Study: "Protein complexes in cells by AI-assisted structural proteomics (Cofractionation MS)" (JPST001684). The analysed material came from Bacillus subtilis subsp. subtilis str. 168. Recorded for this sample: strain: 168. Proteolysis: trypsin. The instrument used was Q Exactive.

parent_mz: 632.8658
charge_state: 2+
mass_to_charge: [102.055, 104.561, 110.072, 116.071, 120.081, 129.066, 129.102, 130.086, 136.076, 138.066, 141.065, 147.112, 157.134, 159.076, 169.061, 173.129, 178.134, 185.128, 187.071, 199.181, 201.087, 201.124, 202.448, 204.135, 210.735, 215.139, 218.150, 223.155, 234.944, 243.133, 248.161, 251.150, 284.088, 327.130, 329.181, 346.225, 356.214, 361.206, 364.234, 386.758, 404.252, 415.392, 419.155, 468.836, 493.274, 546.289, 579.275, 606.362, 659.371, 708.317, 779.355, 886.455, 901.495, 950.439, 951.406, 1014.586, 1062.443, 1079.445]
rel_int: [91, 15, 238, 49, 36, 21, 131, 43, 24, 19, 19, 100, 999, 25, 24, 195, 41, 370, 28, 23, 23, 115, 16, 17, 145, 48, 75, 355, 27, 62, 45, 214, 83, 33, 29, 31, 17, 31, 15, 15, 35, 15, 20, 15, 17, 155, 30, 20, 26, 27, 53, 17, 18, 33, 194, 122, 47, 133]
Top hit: HIIEILPASSGK
Confidence: 0.99
Formula: C57H97N15O17 | Monoisotopic mass: 1263.7187 Da | Precursor error: -1.3 ppm | Matched intensity: 33% | Species: Bacillus subtilis | Observed mass: 1263.717 Da
Peak identities:
m/z 102.055: immonium E
m/z 110.072: immonium H
m/z 129.102: y1-18
m/z 130.086: y1-17
m/z 147.112: y1
m/z 204.135: y2
m/z 223.155: a2
m/z 251.150: b2
m/z 346.225: b3-18
m/z 364.234: b3
m/z 493.274: b4
m/z 546.289: y6
m/z 606.362: b5
m/z 659.371: y7
m/z 901.495: y9
m/z 1014.586: y10